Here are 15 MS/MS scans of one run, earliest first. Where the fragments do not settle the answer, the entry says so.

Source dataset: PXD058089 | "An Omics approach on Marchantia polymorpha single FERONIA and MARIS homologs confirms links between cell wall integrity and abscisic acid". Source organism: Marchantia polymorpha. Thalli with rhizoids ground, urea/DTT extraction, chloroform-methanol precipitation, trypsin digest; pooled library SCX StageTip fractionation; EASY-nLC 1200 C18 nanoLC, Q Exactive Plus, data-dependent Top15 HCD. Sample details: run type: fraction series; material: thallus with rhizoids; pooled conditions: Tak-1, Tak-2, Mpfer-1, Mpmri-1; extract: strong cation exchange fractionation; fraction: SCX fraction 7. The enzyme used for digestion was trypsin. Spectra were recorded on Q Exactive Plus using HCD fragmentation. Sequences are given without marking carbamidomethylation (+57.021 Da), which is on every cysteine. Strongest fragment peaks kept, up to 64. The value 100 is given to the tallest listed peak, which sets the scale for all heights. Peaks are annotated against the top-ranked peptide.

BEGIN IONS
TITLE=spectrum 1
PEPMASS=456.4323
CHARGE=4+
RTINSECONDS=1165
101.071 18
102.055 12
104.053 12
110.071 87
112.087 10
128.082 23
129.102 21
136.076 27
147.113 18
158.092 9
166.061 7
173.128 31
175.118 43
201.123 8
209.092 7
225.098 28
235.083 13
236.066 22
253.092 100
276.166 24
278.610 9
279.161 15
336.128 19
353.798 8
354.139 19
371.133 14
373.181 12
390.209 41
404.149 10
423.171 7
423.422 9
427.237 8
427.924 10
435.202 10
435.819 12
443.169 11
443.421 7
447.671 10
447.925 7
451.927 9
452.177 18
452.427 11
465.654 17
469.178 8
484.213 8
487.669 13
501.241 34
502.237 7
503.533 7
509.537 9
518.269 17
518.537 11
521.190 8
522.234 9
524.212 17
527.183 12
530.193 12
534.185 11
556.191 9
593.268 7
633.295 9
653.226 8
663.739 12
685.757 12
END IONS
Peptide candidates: no peptide assigned

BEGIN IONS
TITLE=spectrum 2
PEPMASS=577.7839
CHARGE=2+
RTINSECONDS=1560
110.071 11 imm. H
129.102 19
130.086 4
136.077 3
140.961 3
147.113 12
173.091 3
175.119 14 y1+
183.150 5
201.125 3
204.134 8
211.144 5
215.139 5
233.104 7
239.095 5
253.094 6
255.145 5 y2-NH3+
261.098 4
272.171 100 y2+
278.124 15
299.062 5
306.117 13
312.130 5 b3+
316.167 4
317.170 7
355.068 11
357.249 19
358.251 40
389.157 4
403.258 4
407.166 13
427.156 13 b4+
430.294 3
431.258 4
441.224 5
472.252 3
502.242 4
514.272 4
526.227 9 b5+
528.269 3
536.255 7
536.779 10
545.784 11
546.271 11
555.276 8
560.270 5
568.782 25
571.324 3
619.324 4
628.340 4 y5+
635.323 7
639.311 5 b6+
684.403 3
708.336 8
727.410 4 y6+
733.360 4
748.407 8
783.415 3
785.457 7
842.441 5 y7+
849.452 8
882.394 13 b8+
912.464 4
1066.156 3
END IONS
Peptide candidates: {"SSHDVLQDPR with an M+1 precursor": 0.99}
Chemical formula: C47H76N16O18
Cleavages seen: 6 of 9

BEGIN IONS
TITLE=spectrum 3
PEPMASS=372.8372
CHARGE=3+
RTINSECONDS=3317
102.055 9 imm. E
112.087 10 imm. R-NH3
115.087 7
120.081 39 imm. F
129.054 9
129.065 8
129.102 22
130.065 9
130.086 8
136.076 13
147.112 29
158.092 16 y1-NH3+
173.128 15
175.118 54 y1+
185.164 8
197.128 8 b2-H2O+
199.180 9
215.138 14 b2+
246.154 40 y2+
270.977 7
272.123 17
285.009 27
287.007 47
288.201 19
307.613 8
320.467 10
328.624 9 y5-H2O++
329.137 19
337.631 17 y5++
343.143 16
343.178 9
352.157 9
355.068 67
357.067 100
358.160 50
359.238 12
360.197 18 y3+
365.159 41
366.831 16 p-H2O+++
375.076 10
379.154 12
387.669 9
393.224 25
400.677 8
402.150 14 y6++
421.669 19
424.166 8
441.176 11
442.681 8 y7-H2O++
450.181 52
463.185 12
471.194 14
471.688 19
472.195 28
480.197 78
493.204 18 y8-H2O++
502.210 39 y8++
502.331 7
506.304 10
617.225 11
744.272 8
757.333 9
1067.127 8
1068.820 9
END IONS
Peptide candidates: {"LTVEFENAR with a calcium ion in place of two protons (+37.947 Da) (unlocalised)": 0.90}

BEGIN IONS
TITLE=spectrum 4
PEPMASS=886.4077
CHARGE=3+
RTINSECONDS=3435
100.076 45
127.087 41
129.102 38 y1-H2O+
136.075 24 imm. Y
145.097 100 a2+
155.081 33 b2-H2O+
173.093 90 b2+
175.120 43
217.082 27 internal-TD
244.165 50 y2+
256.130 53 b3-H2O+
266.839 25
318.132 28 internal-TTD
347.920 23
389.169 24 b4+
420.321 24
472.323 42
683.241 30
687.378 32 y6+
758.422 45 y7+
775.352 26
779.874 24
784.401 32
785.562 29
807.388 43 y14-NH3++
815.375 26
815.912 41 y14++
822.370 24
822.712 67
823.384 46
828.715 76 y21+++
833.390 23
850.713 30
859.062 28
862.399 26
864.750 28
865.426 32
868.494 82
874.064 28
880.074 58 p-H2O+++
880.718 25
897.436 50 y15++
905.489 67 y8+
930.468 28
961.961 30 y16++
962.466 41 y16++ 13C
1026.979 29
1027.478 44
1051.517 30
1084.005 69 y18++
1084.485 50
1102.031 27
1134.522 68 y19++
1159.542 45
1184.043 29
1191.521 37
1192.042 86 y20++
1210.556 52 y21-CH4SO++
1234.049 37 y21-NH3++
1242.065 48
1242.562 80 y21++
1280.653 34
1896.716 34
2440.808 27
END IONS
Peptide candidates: {"ATTDTN(deam)EEYHVDQVM(ox)FATGREPK with an M+1 precursor": 0.80, "ATTDTNEEYHVDQVM(ox)FATGREPK with an M+2 precursor": 0.10}

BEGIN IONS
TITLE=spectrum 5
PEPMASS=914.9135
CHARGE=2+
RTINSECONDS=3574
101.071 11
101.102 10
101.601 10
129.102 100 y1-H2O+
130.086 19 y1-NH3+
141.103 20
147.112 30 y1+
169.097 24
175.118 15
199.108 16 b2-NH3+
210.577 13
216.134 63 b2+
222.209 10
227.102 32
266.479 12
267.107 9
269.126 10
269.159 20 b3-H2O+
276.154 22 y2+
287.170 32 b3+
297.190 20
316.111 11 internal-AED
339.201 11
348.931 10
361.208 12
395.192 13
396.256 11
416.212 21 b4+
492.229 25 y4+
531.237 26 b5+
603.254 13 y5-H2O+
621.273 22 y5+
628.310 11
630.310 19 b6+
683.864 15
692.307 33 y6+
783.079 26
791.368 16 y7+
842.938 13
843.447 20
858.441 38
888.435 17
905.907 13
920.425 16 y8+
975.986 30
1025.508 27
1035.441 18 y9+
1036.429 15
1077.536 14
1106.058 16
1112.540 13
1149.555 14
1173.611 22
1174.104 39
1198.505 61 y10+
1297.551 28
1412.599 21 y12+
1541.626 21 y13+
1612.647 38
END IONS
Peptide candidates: {"SKAEDVYDEVAESEEK with an M+1 precursor": 0.99}
Chemical formula: C76H118N18O34
Cleavages seen: 13 of 15

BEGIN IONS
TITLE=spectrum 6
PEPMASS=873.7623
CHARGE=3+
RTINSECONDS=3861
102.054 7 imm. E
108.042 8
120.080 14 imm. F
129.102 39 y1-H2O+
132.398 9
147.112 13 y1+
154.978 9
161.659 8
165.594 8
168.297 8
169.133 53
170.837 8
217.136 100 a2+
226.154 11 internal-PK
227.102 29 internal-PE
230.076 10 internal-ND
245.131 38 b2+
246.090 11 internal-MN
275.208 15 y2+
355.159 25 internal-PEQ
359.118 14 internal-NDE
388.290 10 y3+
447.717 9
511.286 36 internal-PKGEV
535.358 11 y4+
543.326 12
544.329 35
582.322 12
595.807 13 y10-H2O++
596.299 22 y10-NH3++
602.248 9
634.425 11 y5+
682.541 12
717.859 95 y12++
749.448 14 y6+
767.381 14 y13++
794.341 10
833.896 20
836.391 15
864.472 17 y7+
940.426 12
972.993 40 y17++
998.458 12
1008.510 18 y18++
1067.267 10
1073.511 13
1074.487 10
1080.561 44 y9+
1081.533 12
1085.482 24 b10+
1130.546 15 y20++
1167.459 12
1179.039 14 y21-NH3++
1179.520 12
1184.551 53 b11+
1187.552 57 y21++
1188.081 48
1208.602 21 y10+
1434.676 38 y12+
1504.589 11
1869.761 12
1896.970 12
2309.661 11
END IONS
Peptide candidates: {"IMNDEAPKGEVPEQSEDDVFLKK with an M+1 precursor": 0.99}
Chemical formula: C113H180N28O41S
Cleavages seen: 15 of 22

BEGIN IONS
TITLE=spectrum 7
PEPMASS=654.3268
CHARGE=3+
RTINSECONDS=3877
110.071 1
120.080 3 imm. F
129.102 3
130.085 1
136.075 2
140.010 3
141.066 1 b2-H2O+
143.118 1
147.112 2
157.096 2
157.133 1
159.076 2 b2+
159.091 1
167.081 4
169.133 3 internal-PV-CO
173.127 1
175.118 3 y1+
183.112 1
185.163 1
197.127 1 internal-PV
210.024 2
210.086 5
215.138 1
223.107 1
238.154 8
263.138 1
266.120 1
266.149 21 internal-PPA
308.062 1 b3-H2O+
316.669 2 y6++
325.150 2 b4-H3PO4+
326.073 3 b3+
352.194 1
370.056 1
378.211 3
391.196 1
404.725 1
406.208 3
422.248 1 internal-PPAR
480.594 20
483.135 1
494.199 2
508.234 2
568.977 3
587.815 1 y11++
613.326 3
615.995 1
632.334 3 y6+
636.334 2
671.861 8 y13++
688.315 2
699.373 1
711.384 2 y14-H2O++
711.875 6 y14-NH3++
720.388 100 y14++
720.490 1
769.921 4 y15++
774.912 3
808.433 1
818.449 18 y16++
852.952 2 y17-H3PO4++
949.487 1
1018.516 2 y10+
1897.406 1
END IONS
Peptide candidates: {"GTS(ph)PVPPARPFAAPSVSSR": 0.99}
Chemical formula: C83H134N25O28P
Cleavages seen: 9 of 18

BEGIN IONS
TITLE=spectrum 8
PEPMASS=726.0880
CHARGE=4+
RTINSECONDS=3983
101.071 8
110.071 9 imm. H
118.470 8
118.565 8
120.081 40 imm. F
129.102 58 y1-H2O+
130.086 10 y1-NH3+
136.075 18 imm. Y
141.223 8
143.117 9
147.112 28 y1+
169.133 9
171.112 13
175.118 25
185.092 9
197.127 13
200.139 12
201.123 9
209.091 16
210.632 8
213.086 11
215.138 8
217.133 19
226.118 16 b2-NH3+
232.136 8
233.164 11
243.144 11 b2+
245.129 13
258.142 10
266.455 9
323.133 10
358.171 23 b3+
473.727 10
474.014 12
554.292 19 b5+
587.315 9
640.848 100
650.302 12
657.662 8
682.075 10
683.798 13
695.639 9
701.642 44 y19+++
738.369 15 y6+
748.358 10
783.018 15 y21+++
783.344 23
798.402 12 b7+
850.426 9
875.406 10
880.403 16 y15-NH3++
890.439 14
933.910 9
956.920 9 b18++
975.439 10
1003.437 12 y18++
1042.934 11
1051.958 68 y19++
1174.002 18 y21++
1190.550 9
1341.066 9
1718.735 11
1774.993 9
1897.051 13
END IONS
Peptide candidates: {"NKDPVPFPGGDGDKDDEELHGEELYK with an M+1 precursor": 0.90}
Chemical formula: C126H186N32O47
Cleavages seen: 8 of 25

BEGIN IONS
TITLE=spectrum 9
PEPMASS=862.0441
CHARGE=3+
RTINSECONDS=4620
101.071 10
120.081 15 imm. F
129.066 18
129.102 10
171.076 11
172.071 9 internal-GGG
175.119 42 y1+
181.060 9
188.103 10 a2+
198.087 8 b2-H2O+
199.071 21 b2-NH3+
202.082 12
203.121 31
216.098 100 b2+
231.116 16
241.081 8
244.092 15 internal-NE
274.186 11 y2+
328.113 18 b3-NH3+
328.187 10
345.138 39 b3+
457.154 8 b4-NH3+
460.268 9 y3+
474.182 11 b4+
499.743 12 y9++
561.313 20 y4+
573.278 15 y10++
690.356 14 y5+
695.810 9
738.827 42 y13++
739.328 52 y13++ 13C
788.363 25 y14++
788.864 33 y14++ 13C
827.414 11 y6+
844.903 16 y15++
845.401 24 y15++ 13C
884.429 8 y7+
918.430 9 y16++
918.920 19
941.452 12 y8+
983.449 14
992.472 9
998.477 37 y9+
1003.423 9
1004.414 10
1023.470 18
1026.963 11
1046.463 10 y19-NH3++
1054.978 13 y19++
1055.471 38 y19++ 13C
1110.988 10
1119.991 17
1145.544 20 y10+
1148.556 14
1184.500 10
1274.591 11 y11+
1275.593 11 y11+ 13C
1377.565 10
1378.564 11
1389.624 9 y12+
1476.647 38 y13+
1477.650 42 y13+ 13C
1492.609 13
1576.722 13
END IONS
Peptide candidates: {"TNEEGSEM(ox)LVSDEFGGGHETWVR with an M+2 precursor": 0.99}
Chemical formula: C108H160N30O42S
Cleavages seen: 19 of 22

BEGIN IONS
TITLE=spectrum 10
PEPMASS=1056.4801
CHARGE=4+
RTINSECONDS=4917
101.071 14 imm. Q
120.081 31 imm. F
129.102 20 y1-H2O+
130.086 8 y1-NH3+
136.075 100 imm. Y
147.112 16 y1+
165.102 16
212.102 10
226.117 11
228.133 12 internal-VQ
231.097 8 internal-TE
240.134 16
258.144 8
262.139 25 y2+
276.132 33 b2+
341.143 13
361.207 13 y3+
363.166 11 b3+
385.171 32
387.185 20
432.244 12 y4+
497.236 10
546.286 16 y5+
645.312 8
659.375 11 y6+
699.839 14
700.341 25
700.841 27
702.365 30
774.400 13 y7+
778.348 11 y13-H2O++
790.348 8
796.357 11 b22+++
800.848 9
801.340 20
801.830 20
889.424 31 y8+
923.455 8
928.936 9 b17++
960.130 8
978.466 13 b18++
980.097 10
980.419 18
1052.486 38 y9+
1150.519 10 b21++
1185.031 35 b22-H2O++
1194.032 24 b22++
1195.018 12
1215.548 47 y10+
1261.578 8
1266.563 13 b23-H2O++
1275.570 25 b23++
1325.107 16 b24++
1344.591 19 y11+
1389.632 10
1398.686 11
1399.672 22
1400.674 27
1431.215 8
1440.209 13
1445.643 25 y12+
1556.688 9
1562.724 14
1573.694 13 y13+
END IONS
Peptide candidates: {"FQSLEAEDDKLHTEGGVVNDDSYVQTEYYDDLNAVDK with an M+1 precursor": 0.99}
Chemical formula: C182H269N45O71
Cleavages seen: 20 of 36

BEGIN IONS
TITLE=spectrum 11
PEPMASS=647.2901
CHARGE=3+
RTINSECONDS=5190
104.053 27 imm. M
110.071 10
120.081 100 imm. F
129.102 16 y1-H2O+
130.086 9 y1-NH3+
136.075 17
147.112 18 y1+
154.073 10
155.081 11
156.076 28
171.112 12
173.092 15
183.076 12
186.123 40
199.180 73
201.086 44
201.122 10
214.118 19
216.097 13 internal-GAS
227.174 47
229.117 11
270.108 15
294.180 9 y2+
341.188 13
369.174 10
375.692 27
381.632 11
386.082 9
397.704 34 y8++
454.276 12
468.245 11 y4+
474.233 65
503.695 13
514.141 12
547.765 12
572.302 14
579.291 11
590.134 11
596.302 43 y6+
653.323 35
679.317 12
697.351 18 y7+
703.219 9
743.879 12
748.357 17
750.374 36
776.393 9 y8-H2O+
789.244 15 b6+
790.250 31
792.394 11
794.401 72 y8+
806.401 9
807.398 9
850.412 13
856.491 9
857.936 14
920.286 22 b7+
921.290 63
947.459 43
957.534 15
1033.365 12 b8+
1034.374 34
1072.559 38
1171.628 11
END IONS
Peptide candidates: {"LAM(ox)QEFMILPTGASSFK with an iron(III) ion in place of three protons (+52.911 Da); the site is not settled": 0.85, "LAMQEFM(ox)ILPTGASSFK, carrying an iron(III) ion in place of three protons (+52.911 Da) at an undetermined site": 0.05}

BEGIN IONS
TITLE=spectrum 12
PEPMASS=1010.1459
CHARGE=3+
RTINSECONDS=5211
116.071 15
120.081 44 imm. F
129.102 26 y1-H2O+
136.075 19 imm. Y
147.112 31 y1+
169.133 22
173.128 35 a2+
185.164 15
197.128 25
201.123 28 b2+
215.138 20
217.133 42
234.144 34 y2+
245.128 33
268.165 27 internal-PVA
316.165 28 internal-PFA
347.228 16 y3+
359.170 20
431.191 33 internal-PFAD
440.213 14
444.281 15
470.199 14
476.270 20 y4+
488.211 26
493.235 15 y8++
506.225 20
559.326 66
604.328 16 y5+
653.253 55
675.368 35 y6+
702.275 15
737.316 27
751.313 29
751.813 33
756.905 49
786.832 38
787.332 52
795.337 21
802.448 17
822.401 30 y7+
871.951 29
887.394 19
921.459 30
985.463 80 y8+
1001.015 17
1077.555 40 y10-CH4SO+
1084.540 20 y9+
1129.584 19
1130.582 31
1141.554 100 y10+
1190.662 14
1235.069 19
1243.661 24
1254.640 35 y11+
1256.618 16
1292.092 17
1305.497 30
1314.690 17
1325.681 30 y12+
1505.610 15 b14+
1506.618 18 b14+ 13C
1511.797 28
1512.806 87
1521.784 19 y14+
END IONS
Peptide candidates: {"LSPFADYGEAHDSDPVALGVYM(ox)AQELSK with an M+2 precursor": 0.99}
Chemical formula: C134H200N32O46S
Cleavages seen: 14 of 27

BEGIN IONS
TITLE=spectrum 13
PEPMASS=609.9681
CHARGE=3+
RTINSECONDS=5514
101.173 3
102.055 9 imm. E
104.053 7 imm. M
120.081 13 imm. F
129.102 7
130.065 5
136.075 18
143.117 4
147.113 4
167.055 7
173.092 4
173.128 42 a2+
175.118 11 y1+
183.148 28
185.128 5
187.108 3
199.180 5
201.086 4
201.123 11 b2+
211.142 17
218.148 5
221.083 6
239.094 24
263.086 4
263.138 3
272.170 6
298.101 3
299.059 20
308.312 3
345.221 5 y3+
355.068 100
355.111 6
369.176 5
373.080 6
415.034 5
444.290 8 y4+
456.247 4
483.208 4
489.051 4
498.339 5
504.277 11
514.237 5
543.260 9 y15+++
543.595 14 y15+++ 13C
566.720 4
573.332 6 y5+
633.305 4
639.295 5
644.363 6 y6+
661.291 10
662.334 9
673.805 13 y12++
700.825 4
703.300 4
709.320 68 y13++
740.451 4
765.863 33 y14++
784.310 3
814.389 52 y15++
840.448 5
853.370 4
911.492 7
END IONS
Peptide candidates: {"SLPLAGFDTEMAEVVAR + a sodium ion in place of a proton (+21.982 Da) (site open)": 0.90}

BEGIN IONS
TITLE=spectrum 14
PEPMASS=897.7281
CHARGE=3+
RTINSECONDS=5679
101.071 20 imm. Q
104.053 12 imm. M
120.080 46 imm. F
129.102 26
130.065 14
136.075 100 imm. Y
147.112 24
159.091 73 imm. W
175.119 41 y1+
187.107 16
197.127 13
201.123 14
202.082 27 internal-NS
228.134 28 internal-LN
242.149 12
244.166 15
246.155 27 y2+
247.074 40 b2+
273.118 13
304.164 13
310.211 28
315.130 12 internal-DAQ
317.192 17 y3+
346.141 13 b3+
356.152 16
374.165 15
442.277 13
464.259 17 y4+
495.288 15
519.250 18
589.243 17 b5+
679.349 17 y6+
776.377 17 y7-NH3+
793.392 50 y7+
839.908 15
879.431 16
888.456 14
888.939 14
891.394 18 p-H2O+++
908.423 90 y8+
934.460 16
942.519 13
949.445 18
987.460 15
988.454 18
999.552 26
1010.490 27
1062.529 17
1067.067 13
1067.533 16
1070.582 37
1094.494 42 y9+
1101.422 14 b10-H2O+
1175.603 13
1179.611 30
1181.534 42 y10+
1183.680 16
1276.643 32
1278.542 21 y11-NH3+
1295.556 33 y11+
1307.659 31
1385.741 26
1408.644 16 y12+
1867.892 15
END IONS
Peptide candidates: {"MDVGWEDAQSYLNSWDNTNFAAR with an M+1 precursor": 0.99}
Chemical formula: C117H164N32O40S
Cleavages seen: 14 of 22

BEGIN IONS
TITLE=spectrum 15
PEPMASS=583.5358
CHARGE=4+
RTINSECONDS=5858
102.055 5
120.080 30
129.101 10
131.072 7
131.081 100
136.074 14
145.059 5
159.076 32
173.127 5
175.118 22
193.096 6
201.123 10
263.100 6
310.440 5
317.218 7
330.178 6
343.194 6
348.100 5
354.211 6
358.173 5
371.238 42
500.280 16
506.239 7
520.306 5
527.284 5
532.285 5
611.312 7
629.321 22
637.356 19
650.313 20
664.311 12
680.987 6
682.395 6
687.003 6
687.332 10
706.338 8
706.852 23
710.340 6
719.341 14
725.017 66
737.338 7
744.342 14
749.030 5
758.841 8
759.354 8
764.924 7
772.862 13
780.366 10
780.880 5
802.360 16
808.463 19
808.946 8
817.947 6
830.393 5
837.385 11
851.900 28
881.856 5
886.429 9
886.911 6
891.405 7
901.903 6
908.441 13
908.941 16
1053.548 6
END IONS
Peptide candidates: none found